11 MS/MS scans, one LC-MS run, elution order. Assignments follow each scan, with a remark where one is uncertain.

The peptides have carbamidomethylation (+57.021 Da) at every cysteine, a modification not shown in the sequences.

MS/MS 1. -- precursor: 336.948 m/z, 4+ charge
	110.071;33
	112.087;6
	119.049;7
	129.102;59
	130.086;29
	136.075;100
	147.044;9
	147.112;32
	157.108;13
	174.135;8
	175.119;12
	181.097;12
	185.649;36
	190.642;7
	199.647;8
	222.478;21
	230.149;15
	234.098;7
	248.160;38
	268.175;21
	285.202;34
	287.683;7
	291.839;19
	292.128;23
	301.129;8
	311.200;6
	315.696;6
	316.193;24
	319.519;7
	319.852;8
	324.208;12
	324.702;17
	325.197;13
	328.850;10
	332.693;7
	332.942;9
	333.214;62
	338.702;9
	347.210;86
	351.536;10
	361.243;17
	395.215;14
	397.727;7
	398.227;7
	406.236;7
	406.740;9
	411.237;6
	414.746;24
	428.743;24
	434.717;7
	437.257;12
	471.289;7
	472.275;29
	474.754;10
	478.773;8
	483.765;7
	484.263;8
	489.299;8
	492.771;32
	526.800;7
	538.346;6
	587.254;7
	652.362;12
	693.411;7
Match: RKLGTHYQITK
Conf.: near certain
Monoisotopic mass: 1343.7674 Da
Precursor neutral mass: 1343.763 Da
Labelled peaks:
147.112,y1
248.160,y2
361.243,y3
489.299,y4
652.362,y5
395.215,y6(2+)
285.202,b2
199.647,b3(2+)
693.411,b6
347.210,b6(2+)
428.743,b7(2+)
492.771,b8(2+)
328.850,b8(3+)
129.102,y1-H2O
130.086,y1-NH3
230.149,y2-H2O
471.289,y4-H2O
472.275,y4-NH3
268.175,b2-NH3
190.642,b3-H2O(2+)
538.346,b5-H2O
483.765,b8-H2O(2+)
332.693,p-NH3(4+)
292.128,int YQ
301.129,int HY
110.071,immonium H
112.087,immonium R-NH3
136.075,immonium Y
332.942,p-NH3(4+) iso1
484.263,b8-H2O(2+) iso1

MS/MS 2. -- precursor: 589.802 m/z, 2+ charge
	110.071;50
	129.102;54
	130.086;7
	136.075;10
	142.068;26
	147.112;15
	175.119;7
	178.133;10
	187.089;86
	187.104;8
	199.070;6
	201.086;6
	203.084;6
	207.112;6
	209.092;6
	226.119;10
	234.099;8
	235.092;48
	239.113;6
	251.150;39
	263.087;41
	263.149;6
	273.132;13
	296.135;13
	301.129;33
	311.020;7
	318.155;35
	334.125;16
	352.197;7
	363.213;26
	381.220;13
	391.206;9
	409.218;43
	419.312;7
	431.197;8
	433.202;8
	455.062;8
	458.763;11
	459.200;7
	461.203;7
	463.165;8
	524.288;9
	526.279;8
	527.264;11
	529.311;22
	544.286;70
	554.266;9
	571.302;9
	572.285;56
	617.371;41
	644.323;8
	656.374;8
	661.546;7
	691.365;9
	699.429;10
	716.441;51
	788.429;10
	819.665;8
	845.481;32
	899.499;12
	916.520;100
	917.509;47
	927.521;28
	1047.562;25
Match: FDAEVRQWK
Conf.: toss-up
Precursor neutral mass: 1177.589 Da
Labelled peaks:
147.112,y1
129.102,y1-H2O
130.086,y1-NH3

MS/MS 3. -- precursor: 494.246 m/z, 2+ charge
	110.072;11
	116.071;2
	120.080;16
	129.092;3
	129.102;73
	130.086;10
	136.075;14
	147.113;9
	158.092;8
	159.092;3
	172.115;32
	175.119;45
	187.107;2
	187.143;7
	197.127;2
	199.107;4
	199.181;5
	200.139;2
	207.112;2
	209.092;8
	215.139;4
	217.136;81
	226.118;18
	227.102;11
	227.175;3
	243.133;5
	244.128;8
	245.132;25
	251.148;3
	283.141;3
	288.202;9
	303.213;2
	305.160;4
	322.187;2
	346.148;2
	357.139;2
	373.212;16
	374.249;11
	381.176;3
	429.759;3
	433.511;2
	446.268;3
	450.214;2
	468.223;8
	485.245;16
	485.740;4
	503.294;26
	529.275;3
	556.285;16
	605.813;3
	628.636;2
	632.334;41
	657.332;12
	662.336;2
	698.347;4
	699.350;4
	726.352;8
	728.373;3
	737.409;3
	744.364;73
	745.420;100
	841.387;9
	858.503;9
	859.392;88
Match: KN(+0.98)STAYFR
Conf.: near certain
Monoisotopic mass: 986.4821 Da
Precursor neutral mass: 986.477 Da
Labelled peaks:
175.119,y1
322.187,y2
485.245,y3
556.285,y4
657.332,y5
744.364,y6
859.392,y7
244.128,b2
158.092,y1-NH3
305.160,y2-NH3
468.223,y3-NH3
726.352,y6-H2O
841.387,y7-H2O
226.118,b2-H2O
227.102,b2-NH3
120.080,immonium F
136.075,immonium Y

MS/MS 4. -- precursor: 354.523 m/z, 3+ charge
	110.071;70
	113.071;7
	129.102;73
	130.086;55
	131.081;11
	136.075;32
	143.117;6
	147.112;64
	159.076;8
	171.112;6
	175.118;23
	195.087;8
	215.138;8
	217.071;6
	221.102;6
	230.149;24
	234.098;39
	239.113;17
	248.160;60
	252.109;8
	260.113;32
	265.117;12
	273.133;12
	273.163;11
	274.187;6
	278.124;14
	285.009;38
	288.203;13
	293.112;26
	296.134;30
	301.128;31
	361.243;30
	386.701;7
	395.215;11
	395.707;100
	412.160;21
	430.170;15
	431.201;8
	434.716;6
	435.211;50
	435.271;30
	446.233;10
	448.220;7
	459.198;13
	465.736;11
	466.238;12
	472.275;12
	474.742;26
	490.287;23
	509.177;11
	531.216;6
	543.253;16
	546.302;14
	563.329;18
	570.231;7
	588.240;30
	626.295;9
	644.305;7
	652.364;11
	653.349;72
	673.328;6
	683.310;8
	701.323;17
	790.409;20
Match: LGTHYQ(+0.98)ITK
Conf.: near certain
Monoisotopic mass: 1060.5553 Da
Precursor neutral mass: 1060.547 Da
Labelled peaks:
147.112,y1
248.160,y2
361.243,y3
490.287,y4
653.349,y5
790.409,y6
395.707,y6(2+)
446.233,y7(2+)
474.742,y8(2+)
171.112,b2
701.323,b6
129.102,y1-H2O
130.086,y1-NH3
230.149,y2-H2O
472.275,y4-H2O
386.701,y6-H2O(2+)
465.736,y8-H2O(2+)
683.310,b6-H2O
143.117,a2
673.328,a6
131.081,int GT-CO
159.076,int GT
215.138,int IT
221.102,int TH-H2O
239.113,int TH
265.117,int YQ(+0.98)-CO
273.133,int HY-CO
278.124,int GTH-H2O
293.112,int YQ(+0.98)
296.134,int GTH
301.128,int HY
430.170,int HYQ(+0.98)
459.198,int GTHY
531.216,int THYQ(+0.98)
543.253,int HYQ(+0.98)I
110.071,immonium H
136.075,immonium Y
466.238,y8-H2O(2+) iso1

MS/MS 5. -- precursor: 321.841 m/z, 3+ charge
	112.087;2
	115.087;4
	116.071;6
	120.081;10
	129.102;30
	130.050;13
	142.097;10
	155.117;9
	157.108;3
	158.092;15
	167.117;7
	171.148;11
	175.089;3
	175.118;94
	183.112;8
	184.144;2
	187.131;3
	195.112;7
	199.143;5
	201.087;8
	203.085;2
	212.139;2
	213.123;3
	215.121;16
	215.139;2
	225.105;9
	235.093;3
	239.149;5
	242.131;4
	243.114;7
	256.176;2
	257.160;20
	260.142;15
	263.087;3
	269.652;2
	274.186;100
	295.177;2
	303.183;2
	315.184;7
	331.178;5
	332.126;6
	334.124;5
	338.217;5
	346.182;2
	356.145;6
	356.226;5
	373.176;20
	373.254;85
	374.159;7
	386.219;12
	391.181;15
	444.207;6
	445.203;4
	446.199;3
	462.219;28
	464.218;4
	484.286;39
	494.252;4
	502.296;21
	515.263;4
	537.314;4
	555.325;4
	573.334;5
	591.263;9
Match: KMMAEVVR
Conf.: near certain
Monoisotopic mass: 962.5041 Da
Precursor neutral mass: 962.501 Da
Labelled peaks:
175.118,y1
274.186,y2
373.254,y3
187.131,y3(2+)
502.296,y4
573.334,y5
260.142,b2
391.181,b3
462.219,b4
591.263,b5
157.108,y1-H2O
158.092,y1-NH3
256.176,y2-H2O
257.160,y2-NH3
356.226,y3-NH3
484.286,y4-H2O
555.325,y5-H2O
242.131,b2-H2O
243.114,b2-NH3
374.159,b3-NH3
444.207,b4-H2O
171.148,int VV-CO
175.089,int MA-CO
199.143,int VV
201.087,int AE
203.085,int MA
235.093,int MM-CO
263.087,int MM
332.126,int MAE
334.124,int MMA
112.087,immonium R-NH3

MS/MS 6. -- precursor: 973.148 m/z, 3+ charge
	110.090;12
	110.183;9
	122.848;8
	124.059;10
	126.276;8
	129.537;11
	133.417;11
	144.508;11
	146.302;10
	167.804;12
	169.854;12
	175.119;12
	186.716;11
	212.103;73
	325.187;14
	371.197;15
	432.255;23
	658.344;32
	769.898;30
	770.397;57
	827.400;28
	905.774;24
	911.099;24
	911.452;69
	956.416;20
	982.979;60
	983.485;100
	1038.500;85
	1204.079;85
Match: GKPNIGQEQPVDDAAEVPQREPEKER isolated at M+1
Conf.: likely
Alternative assignments: GKPN(+0.98)IGQEQPVDDAAEVPQREPEKER, long shot
Precursor neutral mass: 2916.422 Da (M+1 peak)
Labelled peaks for the first candidate:
175.119,y1
432.255,y3
658.344,y5
769.898,y13(2+)
827.400,y14(2+)
982.979,y17(2+)
1204.079,y21(2+)
1038.500,y18-NH3(2+)
212.103,int PN
325.187,int PNI
770.397,y13(2+) iso1
983.485,y17(2+) iso1

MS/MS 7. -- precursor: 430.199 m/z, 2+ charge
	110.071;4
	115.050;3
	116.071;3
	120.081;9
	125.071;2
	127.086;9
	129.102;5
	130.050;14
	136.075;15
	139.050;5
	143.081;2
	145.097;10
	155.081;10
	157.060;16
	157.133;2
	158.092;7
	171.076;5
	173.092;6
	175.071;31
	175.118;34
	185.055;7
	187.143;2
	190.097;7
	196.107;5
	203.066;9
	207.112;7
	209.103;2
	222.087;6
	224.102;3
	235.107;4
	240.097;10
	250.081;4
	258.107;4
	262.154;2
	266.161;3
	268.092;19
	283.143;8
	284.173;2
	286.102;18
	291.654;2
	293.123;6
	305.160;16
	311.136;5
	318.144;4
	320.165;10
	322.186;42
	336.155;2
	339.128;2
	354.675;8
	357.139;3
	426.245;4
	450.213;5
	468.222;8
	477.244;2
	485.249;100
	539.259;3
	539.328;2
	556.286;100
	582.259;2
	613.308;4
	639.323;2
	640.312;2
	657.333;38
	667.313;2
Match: N(+0.98)STAYFR
Conf.: near certain
Monoisotopic mass: 858.3872 Da
Precursor neutral mass: 858.383 Da
Labelled peaks:
175.118,y1
322.186,y2
485.249,y3
556.286,y4
657.333,y5
203.066,b2
158.092,y1-NH3
305.160,y2-NH3
468.222,y3-NH3
539.259,y4-NH3
639.323,y5-H2O
640.312,y5-NH3
320.165,y5-H2O(2+)
185.055,b2-H2O
286.102,b3-H2O
357.139,b4-H2O
175.071,a2
145.097,int TA-CO
155.081,int TA-H2O
173.092,int TA
207.112,int AY-CO
235.107,int AY
283.143,int YF-CO
311.136,int YF
318.144,int TAY-H2O
336.155,int TAY
120.081,immonium F
136.075,immonium Y

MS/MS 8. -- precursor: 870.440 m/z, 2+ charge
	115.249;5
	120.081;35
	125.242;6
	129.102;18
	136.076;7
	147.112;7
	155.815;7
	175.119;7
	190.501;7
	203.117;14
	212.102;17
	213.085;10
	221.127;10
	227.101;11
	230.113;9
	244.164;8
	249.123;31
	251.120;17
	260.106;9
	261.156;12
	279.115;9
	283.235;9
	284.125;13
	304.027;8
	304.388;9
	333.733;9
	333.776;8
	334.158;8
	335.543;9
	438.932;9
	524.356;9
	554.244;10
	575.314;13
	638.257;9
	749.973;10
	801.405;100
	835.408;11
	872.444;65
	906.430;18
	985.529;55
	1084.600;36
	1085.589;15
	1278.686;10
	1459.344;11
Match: FMQTFVLAPEGSVANK isolated at M+1
Conf.: likely
Alternative assignments: FMQ(+0.98)TFVLAPEGSVANK, long shot
Precursor neutral mass: 1738.865 Da (M+1 peak)
Labelled peaks for the first candidate:
147.112,y1
261.156,y2
575.314,y6
801.405,y8
872.444,y9
985.529,y10
1084.600,y11
279.115,b2
129.102,y1-H2O
638.257,b5-NH3
251.120,a2
212.102,int QT-H2O
221.127,int TF-CO
227.101,int PE
230.113,int QT
249.123,int TF
260.106,int MQ
284.125,int PEG
120.081,immonium F

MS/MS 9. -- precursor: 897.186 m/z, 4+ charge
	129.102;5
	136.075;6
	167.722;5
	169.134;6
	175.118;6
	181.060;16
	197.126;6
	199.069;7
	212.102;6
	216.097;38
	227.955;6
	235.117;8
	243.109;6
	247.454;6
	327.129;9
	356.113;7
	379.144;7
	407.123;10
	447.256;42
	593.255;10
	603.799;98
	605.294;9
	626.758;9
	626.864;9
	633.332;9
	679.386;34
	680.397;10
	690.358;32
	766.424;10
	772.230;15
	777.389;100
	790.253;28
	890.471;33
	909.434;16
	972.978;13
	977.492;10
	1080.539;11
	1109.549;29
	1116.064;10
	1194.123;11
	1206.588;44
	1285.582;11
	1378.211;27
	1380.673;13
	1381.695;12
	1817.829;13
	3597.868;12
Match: SQQNDEEPVATSQLLKPHTTSSPPDMSPFFLR isolated at M+1
Conf.: very likely
Monoisotopic mass: 3583.7253 Da
Precursor neutral mass: 3584.715 Da (M+1 peak)
Labelled peaks:
175.118,y1
679.386,y5
766.424,y6
1109.549,y9
1206.588,y10
603.799,y10(2+)
1380.673,y12
972.978,y17(2+)
216.097,b2
199.069,b2-NH3
327.129,b3-NH3

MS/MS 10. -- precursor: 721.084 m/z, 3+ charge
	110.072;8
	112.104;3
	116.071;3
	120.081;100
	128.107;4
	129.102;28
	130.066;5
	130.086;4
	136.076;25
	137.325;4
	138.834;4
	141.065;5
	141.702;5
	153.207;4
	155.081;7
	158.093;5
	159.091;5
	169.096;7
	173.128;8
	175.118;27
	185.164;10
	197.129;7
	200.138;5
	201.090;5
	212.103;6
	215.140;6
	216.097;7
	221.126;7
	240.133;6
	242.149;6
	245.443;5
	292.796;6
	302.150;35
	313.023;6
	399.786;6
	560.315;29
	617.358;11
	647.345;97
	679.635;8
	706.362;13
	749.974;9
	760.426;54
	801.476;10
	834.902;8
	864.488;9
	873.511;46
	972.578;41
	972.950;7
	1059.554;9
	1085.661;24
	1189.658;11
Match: ATFLGLTNEKIVLLSANSIR isolated at M+1
Conf.: very likely
Monoisotopic mass: 2159.2314 Da
Precursor neutral mass: 2160.230 Da (M+1 peak)
Labelled peaks:
175.118,y1
560.315,y5
647.345,y6
760.426,y7
873.511,y8
972.578,y9
1085.661,y10
864.488,y16(2+)
158.093,y1-NH3
155.081,b2-H2O
302.150,b3-H2O
197.129,int LT-H2O
215.140,int LT
216.097,int TN
120.081,immonium F

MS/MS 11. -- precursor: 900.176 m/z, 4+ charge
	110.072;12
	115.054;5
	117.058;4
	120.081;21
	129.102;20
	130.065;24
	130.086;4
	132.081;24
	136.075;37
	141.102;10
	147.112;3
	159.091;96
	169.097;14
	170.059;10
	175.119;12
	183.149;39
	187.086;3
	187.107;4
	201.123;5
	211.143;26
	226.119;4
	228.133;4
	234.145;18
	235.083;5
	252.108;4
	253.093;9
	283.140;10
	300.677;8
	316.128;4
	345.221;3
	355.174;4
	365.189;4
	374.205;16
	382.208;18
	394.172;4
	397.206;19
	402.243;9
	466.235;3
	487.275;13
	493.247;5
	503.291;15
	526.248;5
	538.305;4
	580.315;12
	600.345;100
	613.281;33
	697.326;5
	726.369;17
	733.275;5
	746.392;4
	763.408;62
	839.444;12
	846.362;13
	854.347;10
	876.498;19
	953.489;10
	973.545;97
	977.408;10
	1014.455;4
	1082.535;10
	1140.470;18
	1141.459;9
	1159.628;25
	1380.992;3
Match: TSEYHDIMYPAWTFWEGGPAVWPIYPTGLGR
Conf.: very likely
Monoisotopic mass: 3596.6863 Da
Precursor neutral mass: 3596.675 Da
Labelled peaks:
175.119,y1
345.221,y3
402.243,y4
503.291,y5
600.345,y6
300.677,y6(2+)
763.408,y7
382.208,y7(2+)
876.498,y8
973.545,y9
487.275,y9(2+)
1159.628,y10
580.315,y10(2+)
733.275,b6
846.362,b7
977.408,b8
1140.470,b9
746.392,y7-NH3
141.102,int PA-CO
169.097,int PA
183.149,int PI-CO
211.143,int PI
226.119,int GPA
228.133,int GLG
253.093,int HD
283.140,int GGPA
316.128,int WE
355.174,int PAW
374.205,int PIY
110.072,immonium H
120.081,immonium F
136.075,immonium Y
159.091,immonium W

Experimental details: Source organism: Homo sapiens. Cleavage enzyme: trypsin. Fragment ions were generated by HCD.